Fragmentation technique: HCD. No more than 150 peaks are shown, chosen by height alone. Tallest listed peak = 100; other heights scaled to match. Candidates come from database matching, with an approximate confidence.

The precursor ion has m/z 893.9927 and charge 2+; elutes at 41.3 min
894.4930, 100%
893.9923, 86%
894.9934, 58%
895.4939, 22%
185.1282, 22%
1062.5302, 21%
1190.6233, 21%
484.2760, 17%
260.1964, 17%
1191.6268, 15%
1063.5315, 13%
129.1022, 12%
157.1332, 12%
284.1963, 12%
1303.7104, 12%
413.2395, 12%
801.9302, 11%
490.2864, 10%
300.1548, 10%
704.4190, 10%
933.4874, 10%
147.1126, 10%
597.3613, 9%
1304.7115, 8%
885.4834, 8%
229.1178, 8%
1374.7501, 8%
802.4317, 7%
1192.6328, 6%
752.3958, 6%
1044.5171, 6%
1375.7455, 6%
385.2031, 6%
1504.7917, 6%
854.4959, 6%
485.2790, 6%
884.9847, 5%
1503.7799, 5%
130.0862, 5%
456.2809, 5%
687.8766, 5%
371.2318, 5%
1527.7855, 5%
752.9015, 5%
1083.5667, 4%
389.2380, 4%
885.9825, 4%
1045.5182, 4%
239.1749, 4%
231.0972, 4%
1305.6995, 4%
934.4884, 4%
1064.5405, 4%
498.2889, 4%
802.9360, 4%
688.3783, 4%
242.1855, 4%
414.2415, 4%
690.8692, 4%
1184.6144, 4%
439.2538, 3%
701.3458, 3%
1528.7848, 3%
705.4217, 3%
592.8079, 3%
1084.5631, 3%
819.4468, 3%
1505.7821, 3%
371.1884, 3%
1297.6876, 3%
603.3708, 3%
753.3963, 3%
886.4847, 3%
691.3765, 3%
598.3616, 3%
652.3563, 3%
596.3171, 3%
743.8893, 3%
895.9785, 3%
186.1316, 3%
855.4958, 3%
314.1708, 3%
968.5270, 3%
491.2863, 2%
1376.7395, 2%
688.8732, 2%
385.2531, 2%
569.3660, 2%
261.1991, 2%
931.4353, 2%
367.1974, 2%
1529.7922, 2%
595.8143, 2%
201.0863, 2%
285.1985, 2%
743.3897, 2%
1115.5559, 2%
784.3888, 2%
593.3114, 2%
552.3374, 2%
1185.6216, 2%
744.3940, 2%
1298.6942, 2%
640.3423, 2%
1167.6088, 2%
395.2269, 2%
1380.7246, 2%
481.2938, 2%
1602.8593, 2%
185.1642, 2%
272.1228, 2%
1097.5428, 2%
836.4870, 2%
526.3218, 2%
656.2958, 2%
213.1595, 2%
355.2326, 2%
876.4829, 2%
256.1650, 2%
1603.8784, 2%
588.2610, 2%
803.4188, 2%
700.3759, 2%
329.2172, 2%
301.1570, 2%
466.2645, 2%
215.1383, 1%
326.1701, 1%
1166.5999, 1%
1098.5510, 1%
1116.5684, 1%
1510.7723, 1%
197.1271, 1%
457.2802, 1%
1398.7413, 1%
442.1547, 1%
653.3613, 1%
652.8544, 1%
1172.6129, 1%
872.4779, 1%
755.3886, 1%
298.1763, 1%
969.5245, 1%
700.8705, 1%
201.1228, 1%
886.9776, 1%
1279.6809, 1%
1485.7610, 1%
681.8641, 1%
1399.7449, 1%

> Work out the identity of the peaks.
129.1022 [y1-H2O], 130.0862 [y1-NH3], 147.1126 [y1], 157.1332 [a2], 185.1282 [b2], 185.1642 [int LV-CO], 186.1316 [b2 isotope], 197.1271 [int TL-H2O], 201.0863 [int EA], 201.1228 [int VE-CO], 213.1595 [int LV], 215.1383 [int TL], 229.1178 [int VE], 231.0972 [int TE], 242.1855 [y2-H2O], 260.1964 [y2], 261.1991 [y2 isotope], 284.1963 [b3], 285.1985 [b3 isotope], 300.1548 [int VEA], 301.1570 [int VEA isotope], 314.1708 [int EAL], 371.2318 [y3-H2O], 389.2380 [y3], 395.2269 [b4-H2O], 413.2395 [b4], 414.2415 [b4 isotope], 456.2809 [a5], 457.2802 [a5 isotope], 466.2645 [b5-H2O], 484.2760 [b5], 485.2790 [b5 isotope], 490.2864 [y4], 491.2863 [y4 isotope], 569.3660 [a6], 592.8079 [b11 2+], 593.3114 [b11 2+ isotope], 595.8143 [y10 2+], 596.3171 [y10 2+ isotope], 597.3613 [b6], 598.3616 [b6 isotope], 603.3708 [y5], 640.3423 [b12-H2O 2+], 652.3563 [y11 2+], 652.8544 [y11 2+ isotope], 653.3613 [y11 2+ 2nd isotope], 687.8766 [y12 2+], 688.3783 [y12 2+ isotope], 690.8692 [b13-H2O 2+], 691.3765 [b13-H2O 2+ isotope], 704.4190 [y6], 705.4217 [y6 isotope], 743.3897 [y13-H2O 2+], 743.8893 [y13-NH3 2+], 744.3940 [y13-NH3 2+ isotope], 752.3958 [y13 2+], 752.9015 [y13 2+ isotope], 753.3963 [y13 2+ 2nd isotope], 755.3886 [b14-H2O 2+], 801.9302 [y14 2+], 802.4317 [y14 2+ isotope], 802.9360 [y14 2+ 2nd isotope], 819.4468 [y7], 836.4870 [b8-H2O], 854.4959 [b8], 855.4958 [b8 isotope], 884.9847 [prec-H2O 2+], 885.4834 [prec-NH3 2+], 885.9825 [prec-NH3 2+ isotope], 886.4847 [prec-NH3 2+ 2nd isotope], 893.9923 [prec 2+], 894.4930 [prec 2+ isotope], 894.9934 [prec 2+ 2nd isotope], 895.4939 [prec 2+ 3rd isotope], 933.4874 [y8], 934.4884 [y8 isotope], 1044.5171 [y9-H2O], 1045.5182 [y9-H2O isotope], 1062.5302 [y9], 1063.5315 [y9 isotope], 1064.5405 [y9 2nd isotope], 1083.5667 [b10], 1084.5631 [b10 isotope], 1166.5999 [b11-H2O], 1167.6088 [b11-H2O isotope], 1172.6129 [y10-H2O], 1184.6144 [b11], 1185.6216 [b11 isotope], 1190.6233 [y10], 1191.6268 [y10 isotope], 1192.6328 [y10 2nd isotope], 1279.6809 [b12-H2O], 1297.6876 [b12], 1298.6942 [b12 isotope], 1303.7104 [y11], 1304.7115 [y11 isotope], 1374.7501 [y12], 1375.7455 [y12 isotope], 1376.7395 [y12 2nd isotope], 1380.7246 [b13-H2O], 1398.7413 [b13], 1399.7449 [b13 isotope], 1485.7610 [y13-H2O], 1503.7799 [y13], 1504.7917 [y13 isotope], 1505.7821 [y13 2nd isotope], 1510.7723 [b14-NH3], 1527.7855 [b14], 1528.7848 [b14 isotope], 1529.7922 [b14 2nd isotope], 1602.8593 [y14]

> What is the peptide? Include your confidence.
- ALVEALKENDTLTEIK	secure, 99%

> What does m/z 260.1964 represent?
Ion y2 is the peak at m/z 260.1964: the last 2 residues (IK), charge 1+.

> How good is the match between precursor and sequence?
Calculation gives m/z 893.9935, hence an error of -0.9 ppm.

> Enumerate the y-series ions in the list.
y1, y2, y3, y4, y5, y6, y7, y8, y9, y10, y11, y12, y13 and y14.